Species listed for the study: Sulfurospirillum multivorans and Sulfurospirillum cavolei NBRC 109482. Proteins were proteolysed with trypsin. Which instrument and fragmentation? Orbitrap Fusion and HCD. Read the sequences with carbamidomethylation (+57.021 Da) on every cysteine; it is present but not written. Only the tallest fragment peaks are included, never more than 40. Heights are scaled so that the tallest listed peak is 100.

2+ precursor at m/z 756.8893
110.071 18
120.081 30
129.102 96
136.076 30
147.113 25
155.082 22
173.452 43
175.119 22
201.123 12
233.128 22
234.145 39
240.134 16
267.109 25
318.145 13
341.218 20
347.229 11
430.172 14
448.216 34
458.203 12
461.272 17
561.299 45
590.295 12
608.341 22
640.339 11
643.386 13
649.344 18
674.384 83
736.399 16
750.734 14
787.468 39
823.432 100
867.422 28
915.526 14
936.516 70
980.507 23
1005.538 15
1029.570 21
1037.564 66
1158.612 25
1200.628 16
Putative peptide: GTGPYTLSQFNISK
Confidence in the match: very strong, 99%
Runners-up: none in contention
Modifications: none
Chemical formula: C68H105N17O22
Monoisotopic mass: 1511.7620 Da
Backbone bonds with an ion: 11 of 13
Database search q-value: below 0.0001
From protein: Peptide uptake transporter (PepT) family, periplasmic peptide-binding protein (SMUL_2634, A0AA86E0L2)
Protein positions: 174-187
Species: Sulfurospirillum multivorans
Order not fixed by the main ion series: G1-G3
Identified fragments:
120.08: immonium F
129.10: y1-18
136.08: immonium Y
147.11: y1
155.08: GP internal
201.12: LS internal
234.15: y2
318.15: GPY internal
347.23: y3
458.20: b5-18
461.27: y4
608.34: y5
640.34: y11-18(2+)
649.34: y11(2+)
736.40: y6
823.43: y7
936.52: y8
1037.56: y9
1200.63: y10